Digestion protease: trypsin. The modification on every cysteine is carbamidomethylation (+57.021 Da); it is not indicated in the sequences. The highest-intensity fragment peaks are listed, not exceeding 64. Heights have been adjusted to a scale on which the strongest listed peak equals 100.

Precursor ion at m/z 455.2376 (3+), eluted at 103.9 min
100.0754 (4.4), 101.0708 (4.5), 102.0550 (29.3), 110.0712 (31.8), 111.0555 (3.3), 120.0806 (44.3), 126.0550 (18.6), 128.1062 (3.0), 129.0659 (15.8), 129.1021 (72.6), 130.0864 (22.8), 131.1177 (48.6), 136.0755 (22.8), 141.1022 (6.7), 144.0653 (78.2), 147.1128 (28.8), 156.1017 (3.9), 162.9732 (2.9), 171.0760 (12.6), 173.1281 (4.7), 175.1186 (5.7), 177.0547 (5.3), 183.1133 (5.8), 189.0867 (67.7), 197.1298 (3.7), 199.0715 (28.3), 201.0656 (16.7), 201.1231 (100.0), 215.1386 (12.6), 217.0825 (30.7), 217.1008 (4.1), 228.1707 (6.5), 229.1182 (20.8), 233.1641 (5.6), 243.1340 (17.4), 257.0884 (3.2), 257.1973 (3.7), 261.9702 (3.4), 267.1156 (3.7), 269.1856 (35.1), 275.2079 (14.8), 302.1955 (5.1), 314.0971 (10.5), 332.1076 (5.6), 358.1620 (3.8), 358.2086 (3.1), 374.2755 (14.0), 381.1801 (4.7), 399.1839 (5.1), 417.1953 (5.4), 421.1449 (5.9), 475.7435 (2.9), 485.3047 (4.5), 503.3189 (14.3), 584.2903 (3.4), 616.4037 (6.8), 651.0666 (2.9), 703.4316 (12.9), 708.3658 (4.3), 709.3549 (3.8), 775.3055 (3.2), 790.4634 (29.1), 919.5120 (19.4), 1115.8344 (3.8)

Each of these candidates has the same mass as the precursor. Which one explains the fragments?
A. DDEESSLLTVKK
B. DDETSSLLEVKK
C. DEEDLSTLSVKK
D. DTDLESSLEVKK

DTDLESSLEVKK, option D.

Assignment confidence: high
Peak identities: 147.1128 y1; 275.2079 y2; 374.2755 y3; 503.3189 y4; 616.4037 y5; 703.4316 y6; 790.4634 y7; 919.5120 y8; 217.0825 b2; 332.1076 b3; 129.1021 y1-H2O; 130.0864 y1-NH3; 257.1973 y2-H2O; 485.3047 y4-H2O; 199.0715 b2-H2O; 314.0971 b3-H2O; 189.0867 a2; 358.1620 internal-DLE; 417.1953 internal-LESS; 102.0550 imm E